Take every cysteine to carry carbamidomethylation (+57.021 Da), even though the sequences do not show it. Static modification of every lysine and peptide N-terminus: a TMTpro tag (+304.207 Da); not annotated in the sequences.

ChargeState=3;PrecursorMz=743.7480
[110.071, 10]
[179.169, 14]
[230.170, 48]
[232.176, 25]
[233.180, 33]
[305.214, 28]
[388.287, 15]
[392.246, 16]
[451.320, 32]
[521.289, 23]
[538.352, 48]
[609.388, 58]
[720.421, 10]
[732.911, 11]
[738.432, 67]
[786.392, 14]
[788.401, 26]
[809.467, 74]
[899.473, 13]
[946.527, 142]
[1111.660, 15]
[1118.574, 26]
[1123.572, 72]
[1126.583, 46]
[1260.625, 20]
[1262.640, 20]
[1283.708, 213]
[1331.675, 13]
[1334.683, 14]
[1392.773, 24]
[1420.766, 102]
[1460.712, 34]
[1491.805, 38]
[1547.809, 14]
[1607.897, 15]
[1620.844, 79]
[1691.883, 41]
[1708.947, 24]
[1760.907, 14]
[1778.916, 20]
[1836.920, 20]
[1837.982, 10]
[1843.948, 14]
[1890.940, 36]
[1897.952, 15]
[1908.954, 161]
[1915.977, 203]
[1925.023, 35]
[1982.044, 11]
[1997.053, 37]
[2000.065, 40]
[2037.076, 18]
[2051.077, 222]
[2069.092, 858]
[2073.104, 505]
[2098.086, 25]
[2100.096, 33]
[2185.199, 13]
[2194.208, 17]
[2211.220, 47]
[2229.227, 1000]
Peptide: SETGKGDHAEASK
Match confidence: near certain, 99%
Could also be: none close
PTMs: only the fixed ones
Monoisotopic mass: 2228.2219 Da
Error: +0.1 ppm
Order not fixed by the main ion series: G4-K5, G6-D7
Annotated peaks:
- 110.071: imm. H
- 305.214: tag ion
- 392.246: b1
- 451.320: y1
- 521.289: b2
- 538.352: y2
- 609.388: y3
- 720.421: y4-H2O
- 738.432: y4
- 809.467: y5
- 946.527: y6
- 1111.660: b5
- 1118.574: y8
- 1283.708: b7
- 1392.773: a8
- 1420.766: b8
- 1491.805: b9
- 1607.897: y10
- 1620.844: b10
- 1691.883: b11
- 1708.947: y11
- 1760.907: b12-H2O
- 1778.916: b12
- 1837.982: y12
- 2229.227: p

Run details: Sampled organism(s): Rattus norvegicus. The enzyme used for digestion was trypsin. The mass spectrometer was Q Exactive HF.